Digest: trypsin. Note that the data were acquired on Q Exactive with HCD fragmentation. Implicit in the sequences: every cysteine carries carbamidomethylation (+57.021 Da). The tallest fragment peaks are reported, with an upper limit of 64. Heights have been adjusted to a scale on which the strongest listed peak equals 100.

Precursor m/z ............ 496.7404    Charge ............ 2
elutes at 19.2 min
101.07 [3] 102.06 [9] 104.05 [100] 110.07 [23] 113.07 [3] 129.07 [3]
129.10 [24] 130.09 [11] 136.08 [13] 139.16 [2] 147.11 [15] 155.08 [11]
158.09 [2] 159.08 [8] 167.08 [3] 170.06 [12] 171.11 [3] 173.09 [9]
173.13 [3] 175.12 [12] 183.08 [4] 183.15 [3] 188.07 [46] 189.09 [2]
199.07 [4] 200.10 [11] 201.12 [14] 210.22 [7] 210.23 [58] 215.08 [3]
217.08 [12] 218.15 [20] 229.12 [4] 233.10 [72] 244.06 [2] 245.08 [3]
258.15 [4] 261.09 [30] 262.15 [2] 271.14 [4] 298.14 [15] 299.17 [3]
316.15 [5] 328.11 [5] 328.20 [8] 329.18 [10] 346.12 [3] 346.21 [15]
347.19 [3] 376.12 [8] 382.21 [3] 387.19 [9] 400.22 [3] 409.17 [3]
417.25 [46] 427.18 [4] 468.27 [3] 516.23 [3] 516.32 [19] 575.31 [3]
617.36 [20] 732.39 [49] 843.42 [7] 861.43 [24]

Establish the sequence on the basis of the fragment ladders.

Precursor: m/z 496.7404; charge: 2+; neutral mass: 991.466 Da.

y ions: C-terminus first, starting mass water plus a proton (19.018):
y1 147.11: +128.09 = K
y2 218.15: +71.04 = A
y3 346.21: +128.06 = Q
y4 417.25: +71.04 = A
y5 516.32: +99.07 = V
y6 617.36: +101.04 = T
y7 732.39: +115.03 = D
y8 861.43: +129.04 = E
Final y -> MH+: 131.04 = M

b ladder, starting at 1.007 for a proton, read from the N-terminus:
b2 261.09: +260.08 = a gap, perhaps E + M
b3 376.12: +115.03 = D

The peptide that matches is MEDTVAQAK, with a calculated mass of 991.464 Da.

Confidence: confident
Annotation:
* 104.05 = immonium M
* 233.10 = a2
* 732.39 = y7
* 417.25 = y4
* 261.09 = b2
* 129.10 = y1-H2O
* 861.43 = y8
* 218.15 = y2
* 617.36 = y6
* 516.32 = y5
* 346.21 = y3
* 147.11 = y1
* 298.14 = internal DTV-H2O
* 201.12 = y2-NH3
* 217.08 = internal DT
* 200.10 = internal AQ
* 130.09 = y1-NH3
* 329.18 = y3-NH3
* 387.19 = internal DTVA
* 102.06 = immonium E
* 328.20 = y3-H2O
* 376.12 = b3
* 843.42 = y8-H2O
* 316.15 = internal DTV
* 328.11 = internal EDT-H2O
* 199.07 = internal DT-H2O
* 271.14 = internal AQA
* 299.17 = internal VAQ
* 101.07 = immonium Q
* 346.12 = internal EDT
* 171.11 = internal VA
* 245.08 = internal ED
* 400.22 = y4-NH3
* 189.09 = internal DT-CO